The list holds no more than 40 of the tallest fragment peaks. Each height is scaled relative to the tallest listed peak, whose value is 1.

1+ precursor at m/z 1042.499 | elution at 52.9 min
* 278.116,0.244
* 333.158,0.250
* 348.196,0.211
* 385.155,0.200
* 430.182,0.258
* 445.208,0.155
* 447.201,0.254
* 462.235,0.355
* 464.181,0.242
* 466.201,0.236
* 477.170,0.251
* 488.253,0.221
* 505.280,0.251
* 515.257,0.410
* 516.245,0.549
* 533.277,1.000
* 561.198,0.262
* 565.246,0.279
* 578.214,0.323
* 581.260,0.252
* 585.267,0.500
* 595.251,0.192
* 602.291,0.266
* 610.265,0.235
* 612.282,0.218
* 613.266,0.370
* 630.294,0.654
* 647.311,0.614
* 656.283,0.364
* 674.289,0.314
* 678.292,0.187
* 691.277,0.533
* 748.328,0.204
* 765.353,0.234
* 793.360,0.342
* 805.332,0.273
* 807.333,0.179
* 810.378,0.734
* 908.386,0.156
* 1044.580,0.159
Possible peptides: {"SLFNANYDV": 0.99}
Mods: none | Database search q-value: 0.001 | Source protein: LRP chaperone MESD (MESD, Q14696) | Observed mass: 1041.492 Da
What each peak is:
278.116 → internal NY
333.158 → internal FNA
348.196 → b3
445.208 → b4-NH3
447.201 → internal FNAN
462.235 → b4
464.181 → internal ANYD
505.280 → a5
515.257 → b5-H2O
516.245 → b5-NH3
533.277 → b5
581.260 → y5
630.294 → b6-NH3
647.311 → b6
678.292 → y6-NH3
793.360 → b7-NH3
810.378 → b7
908.386 → b8-NH3

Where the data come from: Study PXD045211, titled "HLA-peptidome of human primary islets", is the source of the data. The sample analysed here came from Homo sapiens. Conditions of this sample: material: pancreatic islets; clinical group: non-diabetic donor; treatment: none (untreated); extract: HLA class I-bound peptides (W6/32 immunoprecipitation). Protease digestion: not performed. Instrument of acquisition: timsTOF SCP.